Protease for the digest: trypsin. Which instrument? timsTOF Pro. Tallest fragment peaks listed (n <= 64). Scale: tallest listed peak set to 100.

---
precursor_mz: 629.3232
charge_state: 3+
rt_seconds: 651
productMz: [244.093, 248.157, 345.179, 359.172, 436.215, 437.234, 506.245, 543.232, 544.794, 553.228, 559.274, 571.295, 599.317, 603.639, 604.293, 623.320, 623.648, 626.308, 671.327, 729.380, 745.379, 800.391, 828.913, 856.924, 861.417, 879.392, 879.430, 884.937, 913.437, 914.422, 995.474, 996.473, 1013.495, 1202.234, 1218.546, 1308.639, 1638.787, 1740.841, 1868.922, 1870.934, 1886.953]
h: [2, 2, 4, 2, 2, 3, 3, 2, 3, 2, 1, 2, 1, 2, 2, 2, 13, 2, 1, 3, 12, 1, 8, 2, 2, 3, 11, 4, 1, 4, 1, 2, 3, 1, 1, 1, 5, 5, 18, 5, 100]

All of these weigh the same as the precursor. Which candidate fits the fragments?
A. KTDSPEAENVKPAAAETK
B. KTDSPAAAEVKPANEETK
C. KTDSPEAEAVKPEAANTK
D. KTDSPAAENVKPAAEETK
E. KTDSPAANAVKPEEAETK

Candidate D.

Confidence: secure
Annotation: 248.157 is y2; 345.179 is b3; 437.234 is y8²⁺; 506.245 is y4; 559.274 is y5-H2O; 571.295 is b11²⁺; 599.317 is y11-H2O²⁺; 623.320 is p-H2O³⁺; 623.648 is p-NH3³⁺; 671.327 is b7; 745.379 is y7; 800.391 is b8; 828.913 is y16²⁺; 861.417 is b17-H2O²⁺; 879.430 is y17²⁺; 914.422 is b9; 995.474 is b10-H2O; 996.473 is b10-NH3; 1013.495 is b10; 1638.787 is b16; 1740.841 is y17-NH3